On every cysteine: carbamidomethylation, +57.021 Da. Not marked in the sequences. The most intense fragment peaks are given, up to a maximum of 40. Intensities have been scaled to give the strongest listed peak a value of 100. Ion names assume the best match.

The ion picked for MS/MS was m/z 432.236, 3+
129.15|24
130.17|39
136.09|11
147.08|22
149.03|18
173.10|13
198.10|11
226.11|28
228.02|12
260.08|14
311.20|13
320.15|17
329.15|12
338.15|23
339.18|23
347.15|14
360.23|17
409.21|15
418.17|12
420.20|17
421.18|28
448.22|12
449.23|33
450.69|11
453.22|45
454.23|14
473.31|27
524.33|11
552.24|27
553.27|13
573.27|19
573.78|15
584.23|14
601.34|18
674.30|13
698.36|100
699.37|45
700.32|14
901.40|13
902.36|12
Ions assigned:
- y1, 147.08
- b2, 260.08
- b3-H2O, 329.15
- b3, 347.15
- y3, 360.23
- y7(2+), 418.17
- y4, 473.31
- y5, 601.34
- y6, 698.36
- y6 iso1, 699.37
Likeliest peptide: MQSIHPQINVK (0.99)
Molecular formula: C56H95N17O16S
Bond coverage: 8 of 10
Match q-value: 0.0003
Protein's organism: Trichodesmium erythraeum
Neutral mass: 1293.686 Da

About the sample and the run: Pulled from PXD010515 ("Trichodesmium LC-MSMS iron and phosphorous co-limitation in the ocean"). The sample was prepared from Trichodesmium erythraeum IMS101. The sample: strain: IMS101. The digestion used trypsin. Instrument = Orbitrap Fusion. MS2 resolution: low (0.5 m/z tolerance).